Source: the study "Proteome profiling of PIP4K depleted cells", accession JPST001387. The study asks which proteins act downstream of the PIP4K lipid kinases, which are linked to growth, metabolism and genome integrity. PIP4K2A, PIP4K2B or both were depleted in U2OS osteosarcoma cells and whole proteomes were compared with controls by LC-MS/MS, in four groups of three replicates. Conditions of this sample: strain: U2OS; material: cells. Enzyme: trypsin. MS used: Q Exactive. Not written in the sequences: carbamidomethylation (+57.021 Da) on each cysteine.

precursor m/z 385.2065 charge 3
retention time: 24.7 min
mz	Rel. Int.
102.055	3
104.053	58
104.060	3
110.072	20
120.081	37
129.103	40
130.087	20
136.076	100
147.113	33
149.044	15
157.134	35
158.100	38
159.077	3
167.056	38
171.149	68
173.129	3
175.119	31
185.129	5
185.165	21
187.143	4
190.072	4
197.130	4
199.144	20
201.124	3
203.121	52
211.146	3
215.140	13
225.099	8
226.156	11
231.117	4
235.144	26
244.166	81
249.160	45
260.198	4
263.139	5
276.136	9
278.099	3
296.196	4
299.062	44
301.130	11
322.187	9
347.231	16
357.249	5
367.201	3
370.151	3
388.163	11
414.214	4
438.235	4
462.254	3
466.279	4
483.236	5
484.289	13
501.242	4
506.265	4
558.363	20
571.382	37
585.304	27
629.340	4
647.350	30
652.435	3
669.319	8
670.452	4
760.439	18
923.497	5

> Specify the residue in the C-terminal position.
Lysine (K)

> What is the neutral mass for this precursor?
1152.598 Da = 3 × (m/z − 1.00728).

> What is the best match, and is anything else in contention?
MVYIYHSLK
How sure: confident, 99%

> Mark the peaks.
{"136.076": "immonium Y", "104.053": "immonium M", "203.121": "a2", "129.103": "y1-H2O", "147.113": "y1", "647.350": "y5", "110.072": "immonium H", "130.087": "y1-NH3", "760.439": "y6", "347.231": "y3", "484.289": "y4", "388.163": "int(YHS)", "923.497": "y7", "260.198": "y2", "629.340": "y5-H2O", "231.117": "b2", "414.214": "int(IYH)", "466.279": "y4-H2O", "462.254": "y7++", "370.151": "int(YHS-H2O)"}

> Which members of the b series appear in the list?
b2.

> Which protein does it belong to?
Ribosomal oxygenase 2 (RIOX2, Q8IUF8), residues 390 to 398.